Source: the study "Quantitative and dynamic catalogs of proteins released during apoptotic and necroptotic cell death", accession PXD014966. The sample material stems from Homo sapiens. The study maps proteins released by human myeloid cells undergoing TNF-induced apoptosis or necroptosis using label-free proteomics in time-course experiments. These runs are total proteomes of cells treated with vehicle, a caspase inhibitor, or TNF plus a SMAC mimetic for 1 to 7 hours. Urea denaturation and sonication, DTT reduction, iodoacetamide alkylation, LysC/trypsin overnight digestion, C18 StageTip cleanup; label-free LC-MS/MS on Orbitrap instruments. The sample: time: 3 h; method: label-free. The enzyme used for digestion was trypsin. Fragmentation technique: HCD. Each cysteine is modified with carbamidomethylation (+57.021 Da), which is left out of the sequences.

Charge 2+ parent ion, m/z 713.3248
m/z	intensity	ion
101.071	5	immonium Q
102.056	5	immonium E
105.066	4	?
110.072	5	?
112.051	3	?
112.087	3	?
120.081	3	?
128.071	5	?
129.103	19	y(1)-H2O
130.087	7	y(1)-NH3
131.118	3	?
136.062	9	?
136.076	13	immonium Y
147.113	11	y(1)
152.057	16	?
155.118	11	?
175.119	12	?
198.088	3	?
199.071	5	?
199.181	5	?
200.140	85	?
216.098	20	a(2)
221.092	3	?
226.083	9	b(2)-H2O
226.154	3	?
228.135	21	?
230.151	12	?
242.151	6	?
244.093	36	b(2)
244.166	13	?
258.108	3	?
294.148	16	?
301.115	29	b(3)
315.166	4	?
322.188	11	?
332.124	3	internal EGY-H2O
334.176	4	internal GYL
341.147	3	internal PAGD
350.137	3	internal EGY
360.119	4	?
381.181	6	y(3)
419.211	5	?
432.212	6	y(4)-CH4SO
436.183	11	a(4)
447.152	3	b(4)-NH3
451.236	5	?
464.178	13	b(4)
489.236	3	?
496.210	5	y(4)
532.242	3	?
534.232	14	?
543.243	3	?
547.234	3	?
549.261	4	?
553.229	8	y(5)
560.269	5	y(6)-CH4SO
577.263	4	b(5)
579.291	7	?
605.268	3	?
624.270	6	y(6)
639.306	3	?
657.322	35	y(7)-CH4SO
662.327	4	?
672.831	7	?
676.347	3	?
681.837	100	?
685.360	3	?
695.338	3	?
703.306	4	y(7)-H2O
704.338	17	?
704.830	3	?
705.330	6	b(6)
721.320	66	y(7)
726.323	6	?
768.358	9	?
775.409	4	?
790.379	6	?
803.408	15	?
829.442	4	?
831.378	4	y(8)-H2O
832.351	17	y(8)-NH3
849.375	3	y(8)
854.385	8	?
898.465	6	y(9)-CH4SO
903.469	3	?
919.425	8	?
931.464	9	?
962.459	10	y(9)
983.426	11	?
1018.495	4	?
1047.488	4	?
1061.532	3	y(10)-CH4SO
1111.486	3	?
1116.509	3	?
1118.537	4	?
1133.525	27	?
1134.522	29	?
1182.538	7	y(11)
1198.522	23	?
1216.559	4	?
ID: NEGYLQPAGDM(ox)SK - 90%
Modifications: oxidation on M11
Chemical formula: C59H92N16O23S
Theoretical neutral mass: 1424.6242 Da
Error: +7.6 ppm
Matched intensity: 38%
Bonds covered: 10 of 12
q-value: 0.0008
Measured neutral mass: 1424.635 Da
Order not shown by the fragments: N1-E2, M11-S12